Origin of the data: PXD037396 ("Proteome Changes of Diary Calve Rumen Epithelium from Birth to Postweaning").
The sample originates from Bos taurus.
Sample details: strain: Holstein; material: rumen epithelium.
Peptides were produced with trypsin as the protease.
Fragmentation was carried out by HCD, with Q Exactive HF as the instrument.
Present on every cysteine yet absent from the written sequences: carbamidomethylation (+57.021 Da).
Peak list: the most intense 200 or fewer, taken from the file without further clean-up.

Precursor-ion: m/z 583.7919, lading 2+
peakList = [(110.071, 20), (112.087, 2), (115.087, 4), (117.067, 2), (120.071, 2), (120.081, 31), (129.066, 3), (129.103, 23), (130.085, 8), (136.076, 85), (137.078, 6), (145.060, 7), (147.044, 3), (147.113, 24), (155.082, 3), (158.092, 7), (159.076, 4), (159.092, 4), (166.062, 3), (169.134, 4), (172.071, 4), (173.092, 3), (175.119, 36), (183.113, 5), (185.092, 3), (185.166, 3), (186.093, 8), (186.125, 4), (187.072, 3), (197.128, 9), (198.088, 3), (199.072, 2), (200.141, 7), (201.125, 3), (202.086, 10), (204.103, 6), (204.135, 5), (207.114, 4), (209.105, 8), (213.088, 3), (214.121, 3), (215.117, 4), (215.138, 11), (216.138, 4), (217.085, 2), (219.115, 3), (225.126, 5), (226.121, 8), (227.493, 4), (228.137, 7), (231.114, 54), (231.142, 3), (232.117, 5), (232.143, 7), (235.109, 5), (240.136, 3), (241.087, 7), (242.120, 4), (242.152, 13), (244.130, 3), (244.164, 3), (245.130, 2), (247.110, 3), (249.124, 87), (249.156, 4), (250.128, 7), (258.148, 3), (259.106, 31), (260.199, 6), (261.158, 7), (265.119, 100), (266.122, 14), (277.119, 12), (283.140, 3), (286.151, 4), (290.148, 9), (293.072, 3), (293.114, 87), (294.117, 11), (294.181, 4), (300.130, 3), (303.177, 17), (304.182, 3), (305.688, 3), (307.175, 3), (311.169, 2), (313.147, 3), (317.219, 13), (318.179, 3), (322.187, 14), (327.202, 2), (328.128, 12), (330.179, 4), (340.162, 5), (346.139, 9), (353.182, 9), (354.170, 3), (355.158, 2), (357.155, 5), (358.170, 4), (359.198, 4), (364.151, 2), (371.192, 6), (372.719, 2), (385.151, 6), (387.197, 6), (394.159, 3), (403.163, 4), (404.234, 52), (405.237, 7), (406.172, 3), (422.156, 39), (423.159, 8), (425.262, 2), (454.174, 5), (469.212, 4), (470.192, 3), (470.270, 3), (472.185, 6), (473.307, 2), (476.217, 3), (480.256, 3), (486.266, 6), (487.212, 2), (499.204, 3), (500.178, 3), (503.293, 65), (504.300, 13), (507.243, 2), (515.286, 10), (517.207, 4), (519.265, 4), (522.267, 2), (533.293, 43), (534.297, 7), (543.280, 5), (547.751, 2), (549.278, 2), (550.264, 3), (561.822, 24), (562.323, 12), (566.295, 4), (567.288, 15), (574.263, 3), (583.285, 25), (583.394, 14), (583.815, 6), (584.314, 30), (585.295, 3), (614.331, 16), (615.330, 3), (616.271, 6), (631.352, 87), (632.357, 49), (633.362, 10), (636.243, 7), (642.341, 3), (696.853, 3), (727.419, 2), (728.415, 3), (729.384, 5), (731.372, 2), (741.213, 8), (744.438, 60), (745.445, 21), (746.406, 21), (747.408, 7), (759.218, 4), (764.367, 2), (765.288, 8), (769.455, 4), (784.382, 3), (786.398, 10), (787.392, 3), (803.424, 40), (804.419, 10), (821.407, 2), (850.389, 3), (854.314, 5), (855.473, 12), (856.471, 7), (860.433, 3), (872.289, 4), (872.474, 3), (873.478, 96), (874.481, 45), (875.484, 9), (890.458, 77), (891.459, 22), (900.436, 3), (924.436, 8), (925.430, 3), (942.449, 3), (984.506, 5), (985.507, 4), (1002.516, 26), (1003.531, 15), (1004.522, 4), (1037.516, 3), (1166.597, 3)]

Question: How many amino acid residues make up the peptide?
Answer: The peptide is 11 residues long.

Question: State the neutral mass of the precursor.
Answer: Result 1165.569 Da; calc: (m/z − 1.00728) × 2.

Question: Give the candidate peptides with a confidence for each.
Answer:
1. EFSGNVESGLK 99%

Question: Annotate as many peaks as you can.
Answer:
120.081: immonium F
129.103: y(1)-18
130.085: y(1)-17
147.113: y(1)
249.124: a(2)
250.128: a(2) isotope
258.148: y(5)-18^2+
259.106: b(2)-18
260.199: y(2)
277.119: b(2)
317.219: y(3)
346.139: b(3)-18
358.170: int. SGNV
364.151: b(3)
403.163: b(4)-18
406.172: int. FSGN
515.286: y(5)-18
517.207: b(5)-18
519.265: y(10)^2+
533.293: y(5)
534.297: y(5) isotope
616.271: b(6)-18
729.384: y(7)-17
746.406: y(7)
747.408: y(7) isotope
786.398: y(8)-17
803.424: y(8)
890.458: y(9)
891.459: y(9) isotope

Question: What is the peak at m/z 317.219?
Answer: The peak at m/z 317.219 is y(3): the last 3 residues (GLK), charge 1+.

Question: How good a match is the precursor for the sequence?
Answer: Taking 583.7880 as the calculated m/z, the error equals +6.6 ppm.

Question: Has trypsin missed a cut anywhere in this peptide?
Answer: None were missed.